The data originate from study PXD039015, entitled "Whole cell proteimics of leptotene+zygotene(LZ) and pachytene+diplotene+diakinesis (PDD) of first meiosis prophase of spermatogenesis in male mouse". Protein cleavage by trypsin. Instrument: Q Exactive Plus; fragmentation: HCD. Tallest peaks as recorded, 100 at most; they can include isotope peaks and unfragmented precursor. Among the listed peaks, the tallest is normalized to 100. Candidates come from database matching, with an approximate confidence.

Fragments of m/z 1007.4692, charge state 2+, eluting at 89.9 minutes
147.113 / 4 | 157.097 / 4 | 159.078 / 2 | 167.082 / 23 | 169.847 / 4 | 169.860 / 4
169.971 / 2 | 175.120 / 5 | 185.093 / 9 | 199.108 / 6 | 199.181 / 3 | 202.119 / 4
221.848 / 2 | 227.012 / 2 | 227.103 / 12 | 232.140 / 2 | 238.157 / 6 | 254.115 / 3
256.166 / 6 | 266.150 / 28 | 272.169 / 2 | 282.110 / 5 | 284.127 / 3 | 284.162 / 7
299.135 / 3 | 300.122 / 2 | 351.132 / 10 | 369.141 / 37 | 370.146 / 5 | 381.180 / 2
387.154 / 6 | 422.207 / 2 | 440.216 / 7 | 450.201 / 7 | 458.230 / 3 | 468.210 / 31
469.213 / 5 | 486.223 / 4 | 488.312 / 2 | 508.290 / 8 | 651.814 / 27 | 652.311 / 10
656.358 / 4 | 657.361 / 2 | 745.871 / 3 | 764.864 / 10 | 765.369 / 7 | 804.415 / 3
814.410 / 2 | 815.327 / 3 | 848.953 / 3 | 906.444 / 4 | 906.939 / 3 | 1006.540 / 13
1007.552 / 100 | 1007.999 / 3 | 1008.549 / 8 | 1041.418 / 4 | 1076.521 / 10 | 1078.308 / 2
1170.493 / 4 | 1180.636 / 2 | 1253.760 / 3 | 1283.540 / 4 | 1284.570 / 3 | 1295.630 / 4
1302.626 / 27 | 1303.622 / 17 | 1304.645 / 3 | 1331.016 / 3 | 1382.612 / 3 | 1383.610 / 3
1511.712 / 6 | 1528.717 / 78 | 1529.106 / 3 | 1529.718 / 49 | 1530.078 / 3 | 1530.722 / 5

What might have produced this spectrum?
DSPSVPEPEGSQSNDELVK
Probability: 99%

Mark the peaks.
- 147.113: y1
- 157.097: int SP-CO
- 167.082: int SP-H2O
- 185.093: int SP
- 199.108: int PE-CO
- 227.103: int PE
- 266.150: int PSV-H2O
- 282.110: b3-H2O
- 284.127: int PEG
- 284.162: int PSV
- 300.122: b3
- 369.141: b4-H2O
- 370.146: b4-H2O M+1
- 387.154: b4
- 458.230: a5
- 468.210: b5-H2O
- 469.213: b5-H2O M+1
- 486.223: b5
- 488.312: y4
- 651.814: y12 2+
- 652.311: y12 2+ M+1
- 764.864: y14 2+
- 765.369: y14 2+ M+1
- 804.415: y7
- 906.444: y17 2+
- 906.939: y17 2+ M+1
- 1076.521: y10
- 1302.626: y12
- 1303.622: y12 M+1
- 1511.712: y14-NH3
- 1528.717: y14
- 1529.718: y14 M+1
- 1530.722: y14 M+2

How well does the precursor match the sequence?
Theory gives m/z 1007.4660; the error is then +3.2 ppm.

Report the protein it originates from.
Condensin complex subunit 1 (Ncapd2, Q8K2Z4), residues 588 to 606.